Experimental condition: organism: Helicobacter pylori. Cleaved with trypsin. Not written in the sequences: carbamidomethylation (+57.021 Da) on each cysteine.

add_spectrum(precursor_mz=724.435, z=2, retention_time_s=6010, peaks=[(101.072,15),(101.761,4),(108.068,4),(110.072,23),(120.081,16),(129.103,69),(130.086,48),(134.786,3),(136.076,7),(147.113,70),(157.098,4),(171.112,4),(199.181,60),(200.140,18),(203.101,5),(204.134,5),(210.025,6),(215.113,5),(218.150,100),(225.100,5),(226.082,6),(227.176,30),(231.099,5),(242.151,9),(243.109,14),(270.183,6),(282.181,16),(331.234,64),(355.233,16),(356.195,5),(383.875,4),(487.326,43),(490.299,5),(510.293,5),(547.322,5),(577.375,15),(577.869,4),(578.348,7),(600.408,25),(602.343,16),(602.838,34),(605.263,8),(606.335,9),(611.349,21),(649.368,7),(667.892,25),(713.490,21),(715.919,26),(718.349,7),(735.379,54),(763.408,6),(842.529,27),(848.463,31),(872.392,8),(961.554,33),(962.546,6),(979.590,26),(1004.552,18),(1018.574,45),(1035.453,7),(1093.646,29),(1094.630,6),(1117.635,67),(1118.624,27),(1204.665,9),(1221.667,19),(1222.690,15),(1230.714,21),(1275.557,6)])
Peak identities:
- 147.113: y1 +K
- 218.150: y2 +A
- 331.234: y3 +I
- 487.326: y5 +GV
- 600.408: y6 +I
- 713.490: y7 +I
- 842.529: y8 +E
- 979.590: y9 +H
- 490.299: y9^2+
- 1093.646: y10 +N
- 547.322: y10^2+
- 611.349: y11^2+ +Q
- 667.892: y12^2+ +I
- 227.176: b2 +II
- 355.233: b3 +Q
- 606.335: b5 +NH
- 735.379: b6 +E
- 848.463: b7 +I
- 961.554: b8 +I
- 1018.574: b9 +G
- 1117.635: b10 +V
- 1230.714: b11 +I
- 129.103: y1-H2O
- 130.086: y1-NH3
- 200.140: y2-H2O
- 1204.665: y11-NH3
- 602.343: y11-H2O^2+
- 602.838: y11-NH3^2+
- 718.349: b6-NH3
- 199.181: a2
- 715.919: precursor-NH3^2+
- 157.098: int(GV)
- 171.112: int(IG)
- 215.113: int(QN-CO)
- 242.151: int(IQ)
- 243.109: int(QN)
- 270.183: int(IGV)
- 356.195: int(IQN)
- 101.072: Imm-Q
- 110.072: Imm-H
Peptide: IIQNHEIIGVIAK
Reliability: 99%
Modifications: none | Molecular formula: C66H114N18O18 | Backbone bonds with an ion: 12 of 12 | Source protein: Phenylalanine--tRNA ligase beta subunit (pheT, P56145) | Measured neutral mass: 1446.855 Da